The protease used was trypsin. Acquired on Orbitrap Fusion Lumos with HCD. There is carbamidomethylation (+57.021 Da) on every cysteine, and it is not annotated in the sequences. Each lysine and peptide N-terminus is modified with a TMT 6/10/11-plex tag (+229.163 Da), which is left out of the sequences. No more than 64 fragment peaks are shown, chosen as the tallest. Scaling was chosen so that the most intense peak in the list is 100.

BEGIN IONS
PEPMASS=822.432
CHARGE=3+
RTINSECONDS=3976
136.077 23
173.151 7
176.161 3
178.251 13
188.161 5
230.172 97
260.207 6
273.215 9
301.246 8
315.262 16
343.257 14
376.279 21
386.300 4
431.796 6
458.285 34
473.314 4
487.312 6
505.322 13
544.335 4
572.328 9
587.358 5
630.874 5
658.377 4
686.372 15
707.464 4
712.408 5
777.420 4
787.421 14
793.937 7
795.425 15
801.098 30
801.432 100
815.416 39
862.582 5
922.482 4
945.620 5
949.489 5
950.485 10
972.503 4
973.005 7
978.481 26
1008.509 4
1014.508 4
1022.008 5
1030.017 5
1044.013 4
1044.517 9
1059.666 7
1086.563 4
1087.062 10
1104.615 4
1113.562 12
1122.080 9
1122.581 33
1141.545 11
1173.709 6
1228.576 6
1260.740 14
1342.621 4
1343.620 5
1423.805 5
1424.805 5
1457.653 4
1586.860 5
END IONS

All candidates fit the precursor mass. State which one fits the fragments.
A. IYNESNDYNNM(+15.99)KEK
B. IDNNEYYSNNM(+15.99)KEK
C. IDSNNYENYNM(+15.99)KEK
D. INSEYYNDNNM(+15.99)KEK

Candidate B. Count the b and y ions that match: 9 for A, 13 for B, 7 for C and 10 for D.

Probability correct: 99%
Peak labels:
Y immonium: 136.077
tag ion: 230.172
a1: 315.262
b1: 343.257
y1: 376.279
y3 2+: 431.796
b2: 458.285
y2-H2O: 487.312
y2: 505.322
a3: 544.335
b3: 572.328
a4: 658.377
b4: 686.372
a5: 787.421
prec-CH4SO 3+: 801.098
b5: 815.416
y3: 862.582
y4-CH4SO: 945.620
a6: 950.485
b6: 978.481
y5-CH4SO: 1059.666
b7: 1141.545
y6-CH4SO: 1173.709
b8: 1228.576
y7-CH4SO: 1260.740
b9: 1342.621
b9 isotope: 1343.620
y8-CH4SO: 1423.805
y8-CH4SO isotope: 1424.805
y9-CH4SO: 1586.860